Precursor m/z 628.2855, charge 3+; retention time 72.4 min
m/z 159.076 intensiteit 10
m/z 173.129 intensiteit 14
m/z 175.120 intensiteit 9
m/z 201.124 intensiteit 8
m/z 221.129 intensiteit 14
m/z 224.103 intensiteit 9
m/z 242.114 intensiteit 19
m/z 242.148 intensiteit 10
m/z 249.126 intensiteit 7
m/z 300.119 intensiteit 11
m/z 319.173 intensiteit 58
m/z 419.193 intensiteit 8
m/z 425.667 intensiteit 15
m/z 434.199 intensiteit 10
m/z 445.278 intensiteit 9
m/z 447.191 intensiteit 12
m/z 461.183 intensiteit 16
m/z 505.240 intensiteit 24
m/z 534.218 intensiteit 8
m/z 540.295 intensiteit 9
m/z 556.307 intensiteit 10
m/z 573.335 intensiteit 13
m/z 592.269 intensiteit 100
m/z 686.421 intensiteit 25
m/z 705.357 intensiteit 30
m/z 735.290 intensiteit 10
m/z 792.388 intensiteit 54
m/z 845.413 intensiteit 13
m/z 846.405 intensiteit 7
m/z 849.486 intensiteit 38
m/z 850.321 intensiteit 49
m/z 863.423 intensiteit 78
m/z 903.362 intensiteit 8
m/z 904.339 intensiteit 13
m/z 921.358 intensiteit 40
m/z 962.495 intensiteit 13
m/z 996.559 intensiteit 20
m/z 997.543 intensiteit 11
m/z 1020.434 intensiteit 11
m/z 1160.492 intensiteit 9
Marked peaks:
175.120  y1 +R
319.173  y3 +GS
434.199  y4 +D
505.240  y5 +A
592.269  y6 +S
705.357  y7 +L
792.388  y8 +S
863.423  y9 +A
962.495  y10 +V
300.119  b3 +PSD
447.191  b4 +F
534.218  b5 +S
735.290  b7 +SN
850.321  b8 +D
921.358  b9 +A
1020.434  b10 +V
845.413  y9-H2O
846.405  y9-NH3
903.362  b9-H2O
904.339  b9-NH3
1160.492  b12-H2O
419.193  a4
159.076  internal AS
173.129  internal SL-CO
201.124  internal SL
242.148  internal AVA
Suggested sequence: PSDFSSNDAVASLSADGSR 0.99
PTMs: none
Calculated mass: 1881.8341 Da
Error: +0.3 ppm
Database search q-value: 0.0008
Order taken from the database: P1-D3, S6-N7, G17-S18

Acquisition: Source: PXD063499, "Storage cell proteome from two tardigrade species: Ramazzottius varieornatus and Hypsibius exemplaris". Species in the dataset: Ramazzottius varieornatus and Hypsibius exemplaris. Storage cells from 100 starved adults per replicate isolated in HBSS, filtered (35 µm), processed with iST kit (lysis, trypsin digestion); nanoLC C18 120 min gradient, Orbitrap Exploris 480 with FAIMS (CV -45/-60), DDA HCD. Experimental condition: material: storage cells; treatment: starved 48 h. For digestion, trypsin was used. Data were collected with HCD fragmentation on Orbitrap Exploris 480.